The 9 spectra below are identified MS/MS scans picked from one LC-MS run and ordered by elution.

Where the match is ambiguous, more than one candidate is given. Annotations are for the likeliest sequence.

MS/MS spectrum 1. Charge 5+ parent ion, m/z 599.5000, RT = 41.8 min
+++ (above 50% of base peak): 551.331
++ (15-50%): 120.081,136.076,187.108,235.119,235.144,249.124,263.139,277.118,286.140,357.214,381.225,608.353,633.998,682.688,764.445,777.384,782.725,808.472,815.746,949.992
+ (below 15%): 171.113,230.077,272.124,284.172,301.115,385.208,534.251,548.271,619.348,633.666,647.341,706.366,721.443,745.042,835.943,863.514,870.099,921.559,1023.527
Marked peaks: 284.172 [y2], 381.225 [y3], 608.353 [y5], 764.445 [y7], 863.514 [y8], 949.992 [y18^2+], 633.666 [y18^3+], 1023.527 [y19^2+], 682.688 [y19^3+], 706.366 [y20^3+], 171.113 [b2], 286.140 [b3], 385.208 [b4], 548.271 [b5], 647.341 [b6], 357.214 [a4], 619.348 [a6], 235.119 [int PH], 235.144 [int VY-CO], 263.139 [int VY], 272.124 [int GDV], 120.081 [imm F], 136.076 [imm Y], 633.998 [y18^3+ iso1]
Sequence: LGDVYVN(deam)DAFGTAHRAHSSMVGVNLPHK
Reliability: 0.85
Other contenders: another sequence or form (prob. 0.15)
Elemental formula: C131H201N39O40S

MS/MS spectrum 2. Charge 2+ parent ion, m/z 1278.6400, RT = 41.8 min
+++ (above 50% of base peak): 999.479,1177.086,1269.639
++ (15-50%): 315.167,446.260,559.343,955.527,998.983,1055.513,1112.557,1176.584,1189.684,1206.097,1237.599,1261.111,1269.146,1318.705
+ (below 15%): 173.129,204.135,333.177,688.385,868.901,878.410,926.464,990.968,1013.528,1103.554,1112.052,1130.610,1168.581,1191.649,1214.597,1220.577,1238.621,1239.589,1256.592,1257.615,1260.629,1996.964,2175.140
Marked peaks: 204.135 [y2], 333.177 [y3], 446.260 [y4], 559.343 [y5], 688.385 [y6], 1130.610 [y12], 1318.705 [y14], 878.410 [b17^2+], 999.479 [b19^2+], 1112.557 [b21^2+], 1177.086 [b22^2+], 315.167 [y3-H2O], 1220.577 [b10-H2O], 990.968 [b19-NH3^2+], 1103.554 [b21-H2O^2+], 1269.639 [precursor-H2O^2+]
Sequence: (ac)-WNTEDKVSHVSTGGGASLELLEGK
Reliability: 0.90
Elemental formula: C110H174N30O40

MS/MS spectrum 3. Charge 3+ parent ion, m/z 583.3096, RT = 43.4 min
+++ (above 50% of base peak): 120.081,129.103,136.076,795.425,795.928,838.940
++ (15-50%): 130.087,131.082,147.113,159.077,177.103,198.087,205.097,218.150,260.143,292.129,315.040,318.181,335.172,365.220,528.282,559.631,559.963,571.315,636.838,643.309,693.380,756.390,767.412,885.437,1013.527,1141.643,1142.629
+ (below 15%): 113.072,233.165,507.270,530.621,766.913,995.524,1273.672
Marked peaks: 147.113 [y1], 218.150 [y2], 365.220 [y3], 528.282 [y4], 643.309 [y5], 756.390 [y6], 885.437 [y7], 1013.527 [y8], 507.270 [y8^2+], 571.315 [y9^2+], 636.838 [y10^2+], 693.380 [y11^2+], 766.913 [y12^2+], 795.425 [y13^2+], 530.621 [y13^3+], 838.940 [y14^2+], 559.631 [y14^3+], 159.077 [b2], 129.103 [y1-H2O], 130.087 [y1-NH3], 995.524 [y8-H2O], 198.087 [b3-H2O], 131.082 [a2], 177.103 [int GF-CO], 205.097 [int GF], 260.143 [int MK], 292.129 [int SGF], 318.181 [int GFL], 120.081 [imm F], 136.076 [imm Y], 559.963 [y14^3+ iso1], 767.412 [y12^2+ iso1], 795.928 [y13^2+ iso1]
Sequence: ASGFLMKKELDYFAK
Reliability: 0.99
Elemental formula: C82H126N18O22S

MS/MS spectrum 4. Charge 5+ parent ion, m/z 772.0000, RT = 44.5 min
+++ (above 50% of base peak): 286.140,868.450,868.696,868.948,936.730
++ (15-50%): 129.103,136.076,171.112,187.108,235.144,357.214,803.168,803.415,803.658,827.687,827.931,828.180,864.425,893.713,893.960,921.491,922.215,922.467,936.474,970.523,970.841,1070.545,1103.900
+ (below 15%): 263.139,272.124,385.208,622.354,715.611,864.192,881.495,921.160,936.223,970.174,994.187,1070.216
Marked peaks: 881.495 [y8], 622.354 [y11^2+], 868.450 [y24^3+], 921.160 [y26^3+], 970.174 [y27^3+], 1070.216 [y30^3+], 171.112 [b2], 286.140 [b3], 385.208 [b4], 129.103 [y1-H2O], 357.214 [a4], 272.124 [int GDV], 136.076 [imm Y], 921.491 [y26^3+ iso1], 1070.545 [y30^3+ iso1]
Sequence: LGDVYVNDAFGTAHRAHSSMVGVNLPHKASGFLMKK picked at isotope +1
Reliability: 0.85
Other contenders: another sequence or form (prob. 0.15)
Elemental formula: C171H268N50O48S2

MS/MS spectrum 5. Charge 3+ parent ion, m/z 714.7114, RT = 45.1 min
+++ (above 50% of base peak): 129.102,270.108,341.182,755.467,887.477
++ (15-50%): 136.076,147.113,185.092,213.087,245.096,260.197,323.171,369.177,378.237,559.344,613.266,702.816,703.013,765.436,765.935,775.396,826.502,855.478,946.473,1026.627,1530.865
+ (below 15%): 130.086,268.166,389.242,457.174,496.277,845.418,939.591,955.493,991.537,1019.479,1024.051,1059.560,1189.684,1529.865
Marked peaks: 147.113 [y1], 260.197 [y2], 389.242 [y3], 559.344 [y5], 755.467 [y7], 378.237 [y7^2+], 826.502 [y8], 939.591 [y9], 1026.627 [y10], 1189.684 [y11], 1529.865 [y14], 765.436 [y14^2+], 887.477 [y16^2+], 213.087 [b2], 270.108 [b3], 369.177 [b4], 613.266 [b6], 129.102 [y1-H2O], 130.086 [y1-NH3], 855.478 [y16-CH4SO^2+], 185.092 [a2], 341.182 [a4], 245.096 [int PM(ox)], 268.166 [int APV], 457.174 [int PM(ox)PD], 496.277 [int PVAVE], 136.076 [imm Y], 765.935 [y14^2+ iso1], 1530.865 [y14 iso1]
Sequence: PDGVPM(ox)PDKYSLAPVAVELK
Reliability: 0.99
Elemental formula: C97H156N22O30S

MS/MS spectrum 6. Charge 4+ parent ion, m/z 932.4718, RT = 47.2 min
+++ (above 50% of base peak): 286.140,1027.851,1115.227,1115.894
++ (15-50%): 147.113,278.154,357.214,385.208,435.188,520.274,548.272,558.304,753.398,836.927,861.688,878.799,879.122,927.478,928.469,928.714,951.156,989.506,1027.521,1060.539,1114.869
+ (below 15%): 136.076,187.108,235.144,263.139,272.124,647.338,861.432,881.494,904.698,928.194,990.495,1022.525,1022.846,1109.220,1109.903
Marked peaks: 147.113 [y1], 278.154 [y2], 753.398 [y7], 881.494 [y8], 558.304 [y10^2+], 927.478 [y26^3+], 951.156 [y27^3+], 989.506 [y28^3+], 1027.521 [y29^3+], 1060.539 [y30^3+], 286.140 [b3], 385.208 [b4], 548.272 [b5], 647.338 [b6], 357.214 [a4], 520.274 [a5], 272.124 [int GDV], 435.188 [int GDVY], 136.076 [imm Y], 1027.851 [y29^3+ iso1]
Sequence: LGDVYVNDAFGTAHRAHSSMVGVNLPHKASGFLMK
Reliability: 0.90
Elemental formula: C165H256N48O47S2

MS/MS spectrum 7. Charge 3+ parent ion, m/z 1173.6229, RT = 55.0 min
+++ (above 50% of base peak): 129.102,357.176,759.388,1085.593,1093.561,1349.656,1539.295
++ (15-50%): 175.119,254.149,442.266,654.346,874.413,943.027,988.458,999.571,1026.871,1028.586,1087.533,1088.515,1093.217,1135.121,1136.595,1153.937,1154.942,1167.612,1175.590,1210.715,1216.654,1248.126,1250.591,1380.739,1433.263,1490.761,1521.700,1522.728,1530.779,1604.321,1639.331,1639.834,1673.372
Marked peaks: 175.119 [y1], 759.388 [y7], 874.413 [y8], 988.458 [y9], 1087.533 [y10], 1250.591 [y11], 1349.656 [y12], 1521.700 [y14], 1248.126 [y23^2+], 1433.263 [y26^2+], 1490.761 [y27^2+], 1539.295 [y28^2+], 1639.331 [y30^2+], 1093.217 [y30^3+], 442.266 [b4], 654.346 [b6], 943.027 [b17^2+], 999.571 [b18^2+], 1085.593 [b20^2+], 1135.121 [b21^2+], 1216.654 [b22^2+], 1380.739 [b25^2+], 1604.321 [b30^2+], 1530.779 [y28-NH3^2+], 1167.612 [precursor-H2O^3+], 1639.834 [y30^2+ iso1]
Sequence: IKAEPDKIEAFRASLSKLGDVYVNDAFGTAHR
Reliability: 0.90
Elemental formula: C157H248N44O48

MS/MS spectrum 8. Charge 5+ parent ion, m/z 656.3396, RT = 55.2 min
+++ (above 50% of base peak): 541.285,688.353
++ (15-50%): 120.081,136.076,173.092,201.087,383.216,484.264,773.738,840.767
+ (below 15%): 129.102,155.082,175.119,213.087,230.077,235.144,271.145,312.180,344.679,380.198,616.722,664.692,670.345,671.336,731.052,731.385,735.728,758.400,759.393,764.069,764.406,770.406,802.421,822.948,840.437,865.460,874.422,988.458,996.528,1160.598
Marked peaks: 175.119 [y1], 312.180 [y2], 383.216 [y3], 484.264 [y4], 541.285 [y5], 271.145 [y5^2+], 688.353 [y6], 344.679 [y6^2+], 759.393 [y7], 380.198 [y7^2+], 874.422 [y8], 988.458 [y9], 201.087 [b2], 758.400 [b14^2+], 731.052 [b20^3+], 764.069 [b21^3+], 840.437 [b23^3+], 670.345 [y6-H2O], 671.336 [y6-NH3], 173.092 [a2], 213.087 [int PD], 230.077 [int ND], 120.081 [imm F], 136.076 [imm Y], 731.385 [b20^3+ iso1], 764.406 [b21^3+ iso1], 840.767 [b23^3+ iso1]
Sequence: AEPDKIEAFRASLSKLGDVYVNDAFGTAHR
Reliability: 0.90
Elemental formula: C145H225N41O46

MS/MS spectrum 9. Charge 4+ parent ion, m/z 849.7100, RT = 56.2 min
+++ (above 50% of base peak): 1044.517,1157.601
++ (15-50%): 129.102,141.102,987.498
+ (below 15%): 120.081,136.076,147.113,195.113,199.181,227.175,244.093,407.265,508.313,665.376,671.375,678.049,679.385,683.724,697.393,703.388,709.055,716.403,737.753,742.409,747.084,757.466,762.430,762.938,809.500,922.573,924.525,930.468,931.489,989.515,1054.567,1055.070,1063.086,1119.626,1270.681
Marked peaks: 147.113 [y1], 407.265 [y3], 508.313 [y4], 671.375 [y5], 742.409 [y6], 930.468 [y8], 987.498 [y9], 1044.517 [y10], 1157.601 [y11], 1270.681 [y12], 697.393 [b6], 747.084 [b19^3+], 129.102 [y1-H2O], 195.113 [b2-H2O], 679.385 [b6-H2O], 924.525 [b16-H2O^2+], 1054.567 [b18-H2O^2+], 1055.070 [b18-NH3^2+], 199.181 [int LI-CO], 227.175 [int LI], 244.093 [int NE], 120.081 [imm F], 136.076 [imm Y]
Sequence: (ac)-VADKIQLIKNMLDKVNEMIIGGGMAYTFLK
Reliability: 0.90
Elemental formula: C153H255N37O43S3

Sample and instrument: organism=Homo sapiens. Proteolytic enzyme: trypsin. Fragmentation technique: HCD.